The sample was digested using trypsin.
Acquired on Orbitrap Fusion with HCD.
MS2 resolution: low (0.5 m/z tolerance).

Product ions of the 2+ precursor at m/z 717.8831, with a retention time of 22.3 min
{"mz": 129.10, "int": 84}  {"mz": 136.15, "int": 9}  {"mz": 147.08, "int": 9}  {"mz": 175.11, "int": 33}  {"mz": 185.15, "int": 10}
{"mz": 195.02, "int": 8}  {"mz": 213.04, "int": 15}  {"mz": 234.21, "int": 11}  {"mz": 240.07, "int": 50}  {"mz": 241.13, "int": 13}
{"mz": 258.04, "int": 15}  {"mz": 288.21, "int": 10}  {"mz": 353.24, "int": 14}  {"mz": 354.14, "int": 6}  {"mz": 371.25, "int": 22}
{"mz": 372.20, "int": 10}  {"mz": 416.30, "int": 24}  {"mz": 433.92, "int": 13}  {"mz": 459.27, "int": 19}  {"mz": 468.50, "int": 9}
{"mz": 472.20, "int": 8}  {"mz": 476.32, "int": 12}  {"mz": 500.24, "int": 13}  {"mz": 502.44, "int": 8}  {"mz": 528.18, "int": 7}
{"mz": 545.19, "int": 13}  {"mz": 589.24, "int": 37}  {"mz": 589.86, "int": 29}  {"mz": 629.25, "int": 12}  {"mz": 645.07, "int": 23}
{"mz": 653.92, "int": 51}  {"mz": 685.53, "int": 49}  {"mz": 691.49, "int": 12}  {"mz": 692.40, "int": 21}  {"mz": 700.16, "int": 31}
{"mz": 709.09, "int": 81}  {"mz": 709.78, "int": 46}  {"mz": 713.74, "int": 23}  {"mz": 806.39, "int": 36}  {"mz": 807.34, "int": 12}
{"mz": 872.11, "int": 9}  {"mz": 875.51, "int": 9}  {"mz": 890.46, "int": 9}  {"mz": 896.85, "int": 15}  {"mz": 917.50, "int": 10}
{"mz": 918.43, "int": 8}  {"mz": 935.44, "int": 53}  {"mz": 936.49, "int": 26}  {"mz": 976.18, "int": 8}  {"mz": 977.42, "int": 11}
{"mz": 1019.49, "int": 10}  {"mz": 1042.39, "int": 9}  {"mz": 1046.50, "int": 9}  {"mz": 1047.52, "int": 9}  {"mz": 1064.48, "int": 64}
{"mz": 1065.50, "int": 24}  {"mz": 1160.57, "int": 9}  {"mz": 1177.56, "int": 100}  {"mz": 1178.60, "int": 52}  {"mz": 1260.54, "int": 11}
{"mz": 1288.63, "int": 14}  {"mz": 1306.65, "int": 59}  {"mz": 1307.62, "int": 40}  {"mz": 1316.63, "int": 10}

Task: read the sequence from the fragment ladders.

Since the precursor at m/z 717.8831 has charge 2+, its neutral mass is 1433.752 Da.

We read the y series from the C-terminus, starting from water plus a proton (19.018):
y1 175.11: +156.09 = R
y2 288.21: +113.10 = L/I
y3 416.30: +128.09 = K/Q
y4 545.19: +128.89 = E
y5 692.40: +147.21 = F
y6 806.39: +113.99 = N
y7 935.44: +129.05 = E
y8 1064.48: +129.04 = E
y9 1177.56: +113.08 = L/I
y10 1306.65: +129.09 = E
From: last y ion; to: whole peptide (MH+); difference: 128.11 = K/Q

b-ion series, N-terminus onward, starting at 1.007 (a proton):
b2 258.04: +257.03 = possibly A + W, or E + K/Q, or R + T
b3 371.25: +113.21 = L/I
b4 500.24: +128.99 = E
b5 629.25: +129.01 = E
b7 890.46: +261.21 = possibly F + N, or M(+15.99) + N
b8 1019.49: +129.03 = E
b10 1260.54: +241.05 = possibly K/Q + L/I
Gap between the last b ion and the whole peptide (MH+, less water): 156.21 = R

Peptide: KELEENFEKLR | calculated mass: 1433.751 Da. Telling L from I or K from Q takes more than these masses.

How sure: 99%
Interpreted peaks:
m/z 175.11: y1
m/z 288.21: y2
m/z 416.30: y3
m/z 545.19: y4
m/z 692.40: y5
m/z 806.39: y6
m/z 935.44: y7
m/z 468.50: y7++
m/z 1064.48: y8
m/z 1177.56: y9
m/z 589.24: y9++
m/z 1306.65: y10
m/z 653.92: y10++
m/z 258.04: b2
m/z 371.25: b3
m/z 500.24: b4
m/z 629.25: b5
m/z 890.46: b7
m/z 1019.49: b8
m/z 1260.54: b10
m/z 528.18: y4-NH3
m/z 917.50: y7-H2O
m/z 1046.50: y8-H2O
m/z 1047.52: y8-NH3
m/z 1160.57: y9-NH3
m/z 1288.63: y10-H2O
m/z 240.07: b2-H2O
m/z 353.24: b3-H2O
m/z 472.20: a4
m/z 709.09: precursor-H2O++
m/z 709.78: precursor-NH3++
m/z 807.34: y6 M+1
m/z 936.49: y7 M+1
m/z 1065.50: y8 M+1
m/z 1178.60: y9 M+1
m/z 1307.62: y10 M+1